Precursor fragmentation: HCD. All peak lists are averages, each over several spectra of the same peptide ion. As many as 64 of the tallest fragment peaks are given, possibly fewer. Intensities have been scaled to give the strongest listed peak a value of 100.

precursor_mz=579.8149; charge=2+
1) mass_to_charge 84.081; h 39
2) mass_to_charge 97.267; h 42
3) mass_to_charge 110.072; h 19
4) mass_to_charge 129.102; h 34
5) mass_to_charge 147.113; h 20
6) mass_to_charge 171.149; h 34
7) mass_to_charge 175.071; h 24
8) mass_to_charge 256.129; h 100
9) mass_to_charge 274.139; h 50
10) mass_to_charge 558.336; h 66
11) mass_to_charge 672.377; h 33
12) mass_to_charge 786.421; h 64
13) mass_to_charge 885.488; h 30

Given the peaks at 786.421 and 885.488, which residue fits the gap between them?
The step is 99.067; valine (V) has residue mass 99.068 and matches it.

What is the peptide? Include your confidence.
1) SSVVNNPTGRK (confident, 99%)

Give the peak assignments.
84.08: K-NH3 immonium, 129.10: y(1)-H2O, 147.11: y(1), 175.07: b(2), 256.13: b(3)-H2O, 274.14: b(3), 558.34: y(5), 672.38: y(6), 786.42: y(7), 885.49: y(8)

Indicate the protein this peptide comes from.
Stationary-phase-induced ribosome-associated protein (sra, P68191), residues 30 to 40.

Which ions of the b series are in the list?
b2 and b3.

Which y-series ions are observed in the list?
y1, y5, y6, y7 and y8.